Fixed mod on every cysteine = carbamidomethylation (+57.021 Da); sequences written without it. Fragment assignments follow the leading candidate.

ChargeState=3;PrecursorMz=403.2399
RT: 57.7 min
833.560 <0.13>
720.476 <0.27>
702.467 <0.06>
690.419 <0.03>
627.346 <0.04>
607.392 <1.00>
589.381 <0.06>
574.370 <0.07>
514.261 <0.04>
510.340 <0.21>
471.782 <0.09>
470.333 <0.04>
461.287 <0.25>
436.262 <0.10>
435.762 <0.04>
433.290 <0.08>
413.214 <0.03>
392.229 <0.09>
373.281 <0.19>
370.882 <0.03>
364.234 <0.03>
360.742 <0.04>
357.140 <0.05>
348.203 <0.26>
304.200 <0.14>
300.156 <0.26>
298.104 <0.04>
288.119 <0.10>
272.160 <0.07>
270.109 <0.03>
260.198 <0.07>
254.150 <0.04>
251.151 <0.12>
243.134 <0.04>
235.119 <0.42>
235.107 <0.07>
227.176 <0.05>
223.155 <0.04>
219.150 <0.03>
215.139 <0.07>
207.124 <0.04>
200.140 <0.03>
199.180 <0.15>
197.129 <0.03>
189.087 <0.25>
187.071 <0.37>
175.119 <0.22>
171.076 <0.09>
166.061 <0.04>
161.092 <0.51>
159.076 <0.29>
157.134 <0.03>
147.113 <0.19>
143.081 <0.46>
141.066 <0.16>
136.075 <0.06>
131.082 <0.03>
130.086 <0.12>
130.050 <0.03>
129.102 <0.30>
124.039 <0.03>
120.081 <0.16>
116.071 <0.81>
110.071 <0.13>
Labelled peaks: 147.113 [y(1)] | 260.198 [y(2)] | 373.281 [y(3)] | 510.340 [y(4)] | 607.392 [y(5)] | 304.200 [y(5)^2] | 720.476 [y(6)] | 360.742 [y(6)^2] | 833.560 [y(7)] | 189.087 [b(2)] | 129.102 [y(1)-H2O] | 130.086 [y(1)-NH3] | 171.076 [b(2)-H2O] | 357.140 [b(4)-H2O] | 161.092 [a(2)] | 270.109 [internal-TGE-H2O] | 288.119 [internal-TGE] | 300.156 [internal-GEI] | 348.203 [internal-LPH] | 364.234 [internal-HLL] | 461.287 [internal-ILPH] | 110.071 [immonium H]
Ranked matches:
- STGEILPHLLK, probability 0.99
Explained intensity: 49%
Cleavages seen: 8 of 10
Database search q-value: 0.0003
Neutral mass: 1206.698 Da
Order taken from the database: S1-T2, G3-E4

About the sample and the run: Proteins were cut into peptides with trypsin. The spectra come from Orbitrap Exploris 480, and fragmentation was by HCD.